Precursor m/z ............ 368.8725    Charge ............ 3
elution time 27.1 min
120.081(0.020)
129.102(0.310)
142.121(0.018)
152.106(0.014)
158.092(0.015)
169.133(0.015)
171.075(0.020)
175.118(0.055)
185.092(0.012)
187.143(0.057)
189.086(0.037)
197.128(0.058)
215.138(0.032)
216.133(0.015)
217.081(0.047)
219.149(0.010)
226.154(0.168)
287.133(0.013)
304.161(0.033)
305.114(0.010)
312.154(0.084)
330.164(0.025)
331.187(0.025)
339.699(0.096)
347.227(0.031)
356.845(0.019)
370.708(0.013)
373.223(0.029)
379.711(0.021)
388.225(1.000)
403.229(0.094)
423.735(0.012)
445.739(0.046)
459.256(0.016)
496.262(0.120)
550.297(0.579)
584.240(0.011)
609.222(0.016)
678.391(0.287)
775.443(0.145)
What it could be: {"LTDPKFVER": "99%"}
Mods: none | Calculated monoisotopic mass: 1103.5975 Da | Mass error: -1.7 ppm | Matched intensity: 85% | Bond coverage: 8 of 8 | Organism: Homo sapiens | Precursor neutral mass: 1103.596 Da
Peaks accounted for:
mz,ion
120.081,immonium F
158.092,y1-NH3+
175.118,y1+
187.143,a2+
189.086,internal TD-CO
197.128,b2-H2O+
215.138,b2+
217.081,internal TD
226.154,internal PK
287.133,y2-NH3+
304.161,y2+
312.154,b3-H2O+
330.164,b3+
331.187,y5-NH3++
339.699,y5++
373.223,internal PKF
379.711,y6-NH3++
388.225,y6++
403.229,y3+
445.739,y7++
496.262,y8++
550.297,y4+
678.391,y5+
775.443,y6+

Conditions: Sample species: Homo sapiens. Fragmentation mode: HCD.